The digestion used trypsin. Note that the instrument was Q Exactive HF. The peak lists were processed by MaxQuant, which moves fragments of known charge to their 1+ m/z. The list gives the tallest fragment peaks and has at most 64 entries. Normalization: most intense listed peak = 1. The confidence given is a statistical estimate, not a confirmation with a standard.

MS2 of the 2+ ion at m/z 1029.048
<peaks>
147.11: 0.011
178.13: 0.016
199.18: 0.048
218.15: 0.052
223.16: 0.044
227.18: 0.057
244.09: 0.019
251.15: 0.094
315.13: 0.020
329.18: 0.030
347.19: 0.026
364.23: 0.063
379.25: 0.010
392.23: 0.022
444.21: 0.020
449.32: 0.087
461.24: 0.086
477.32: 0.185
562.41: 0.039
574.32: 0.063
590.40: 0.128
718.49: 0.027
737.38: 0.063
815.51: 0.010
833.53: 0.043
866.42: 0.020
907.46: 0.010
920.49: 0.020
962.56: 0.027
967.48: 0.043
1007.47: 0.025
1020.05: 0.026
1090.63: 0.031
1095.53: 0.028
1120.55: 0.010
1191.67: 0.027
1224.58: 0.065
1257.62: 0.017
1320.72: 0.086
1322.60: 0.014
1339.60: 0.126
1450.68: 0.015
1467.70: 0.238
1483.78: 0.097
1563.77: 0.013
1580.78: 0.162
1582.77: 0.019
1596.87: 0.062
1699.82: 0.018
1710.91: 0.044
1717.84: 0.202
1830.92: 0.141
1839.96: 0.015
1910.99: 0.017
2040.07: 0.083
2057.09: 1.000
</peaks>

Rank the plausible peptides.
1) IILHLKDEQTEYLNEAK, 99%

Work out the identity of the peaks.
147.11 (y1), 199.18 (a2), 218.15 (y2), 223.16 (internal LH-28), 227.18 (b2), 244.09 (internal NE), 251.15 (internal LH), 315.13 (internal NEA), 329.18 (y3-18), 347.19 (y3), 364.23 (internal ILH), 379.25 (internal HLK), 444.21 (y4-17), 449.32 (a4), 461.24 (y4), 477.32 (b4), 562.41 (a5), 574.32 (y5), 590.40 (b5), 718.49 (b6), 737.38 (y6), 815.51 (b7-18), 833.53 (b7), 866.42 (y7), 907.46 (y15-17^2+), 920.49 (b15^2+), 962.56 (b8), 967.48 (y8), 1020.05 (parent-18^2+), 1090.63 (b9), 1095.53 (y9), 1191.67 (b10), 1224.58 (y10), 1320.72 (b11), 1339.60 (y11), 1450.68 (y12-17), 1467.70 (y12), 1483.78 (b12), 1563.77 (y13-17), 1580.78 (y13), 1596.87 (b13), 1699.82 (y14-18), 1710.91 (b14), 1717.84 (y14), 1830.92 (y15), 1839.96 (b15), 1910.99 (b16), 2057.09 (parent)